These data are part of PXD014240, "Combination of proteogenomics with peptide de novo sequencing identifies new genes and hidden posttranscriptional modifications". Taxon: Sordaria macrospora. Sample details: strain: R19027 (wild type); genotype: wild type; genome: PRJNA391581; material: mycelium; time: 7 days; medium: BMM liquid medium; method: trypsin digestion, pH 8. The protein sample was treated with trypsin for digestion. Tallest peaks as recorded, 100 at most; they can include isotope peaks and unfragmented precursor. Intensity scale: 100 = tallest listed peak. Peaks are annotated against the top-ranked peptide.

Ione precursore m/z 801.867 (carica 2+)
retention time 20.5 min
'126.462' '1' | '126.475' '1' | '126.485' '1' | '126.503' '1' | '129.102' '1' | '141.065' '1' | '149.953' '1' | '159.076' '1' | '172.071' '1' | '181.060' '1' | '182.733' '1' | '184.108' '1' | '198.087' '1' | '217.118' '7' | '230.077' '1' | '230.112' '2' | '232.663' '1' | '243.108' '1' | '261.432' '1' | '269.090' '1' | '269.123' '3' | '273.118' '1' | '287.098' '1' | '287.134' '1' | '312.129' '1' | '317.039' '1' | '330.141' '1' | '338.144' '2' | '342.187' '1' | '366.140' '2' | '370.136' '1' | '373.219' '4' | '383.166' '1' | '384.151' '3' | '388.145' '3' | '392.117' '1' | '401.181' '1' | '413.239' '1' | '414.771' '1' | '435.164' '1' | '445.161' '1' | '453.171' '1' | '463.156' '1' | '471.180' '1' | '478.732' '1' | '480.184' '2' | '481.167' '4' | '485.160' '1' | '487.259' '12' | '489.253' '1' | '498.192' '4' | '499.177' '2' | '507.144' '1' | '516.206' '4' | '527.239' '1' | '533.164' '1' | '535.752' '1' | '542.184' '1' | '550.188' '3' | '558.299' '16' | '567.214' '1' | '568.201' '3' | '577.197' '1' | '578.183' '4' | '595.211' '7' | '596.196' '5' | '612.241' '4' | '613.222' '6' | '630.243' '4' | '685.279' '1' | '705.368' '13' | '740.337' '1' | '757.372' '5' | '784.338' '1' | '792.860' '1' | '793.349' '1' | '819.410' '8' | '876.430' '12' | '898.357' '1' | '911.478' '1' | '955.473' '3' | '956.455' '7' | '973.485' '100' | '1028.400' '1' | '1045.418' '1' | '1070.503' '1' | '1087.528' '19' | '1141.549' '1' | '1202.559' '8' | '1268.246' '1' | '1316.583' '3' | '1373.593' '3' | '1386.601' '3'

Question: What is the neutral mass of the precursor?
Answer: Subtract 1.00728 from the m/z and multiply the result by 2: 1601.719 Da.

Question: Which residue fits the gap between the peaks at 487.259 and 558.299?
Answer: That is a gap of 71.040, so it matches alanine (A) (residue mass 71.037).

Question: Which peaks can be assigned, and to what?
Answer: 217.118 (y2 +PT), 373.219 (y3 +R), 487.259 (y4 +N), 558.299 (y5 +A), 705.368 (y6 +F), 819.410 (y7 +N), 876.430 (y8 +G), 973.485 (y9 +P), 1087.528 (y10 +N), 1202.559 (y11 +D), 1316.583 (y12 +N), 1373.593 (y13 +G), 230.112 (b3 +AGT), 287.134 (b4 +G), 401.181 (b5 +N), 516.206 (b6 +D), 630.243 (b7 +N), 898.357 (b10 +PGN), 1045.418 (b11 +F), 1386.601 (b14 +ANR), 955.473 (y9-H2O), 956.455 (y9-NH3), 478.732 (y9-NH3^2+), 1070.503 (y10-NH3), 535.752 (y10-NH3^2+), 269.123 (b4-H2O), 383.166 (b5-H2O), 384.151 (b5-NH3), 498.192 (b6-H2O), 499.177 (b6-NH3), 612.241 (b7-H2O), 613.222 (b7-NH3), 1028.400 (b11-NH3), 792.860 (precursor-H2O^2+), 793.349 (precursor-NH3^2+), 141.065 (internal-GT-H2O), 159.076 (internal-GT), 172.071 (internal-GN), 230.077 (internal-ND), 273.118 (internal-TGN), 287.098 (internal-GND), 330.141 (internal-GTGN), 342.187 (internal-ANR), 388.145 (internal-TGND), 489.253 (internal-FANR)

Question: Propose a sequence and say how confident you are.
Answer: AGTGNDNPGNFANRPT (secure, 99%)

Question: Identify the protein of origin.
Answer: Conidiation-specific protein 10 (SMACR_03018, A0A8S8ZJL9), residues 2 to 17.

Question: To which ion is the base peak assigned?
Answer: The annotation at m/z 973.485 is y9, which stands for the last 9 residues (PGNFANRPT), charge 1+.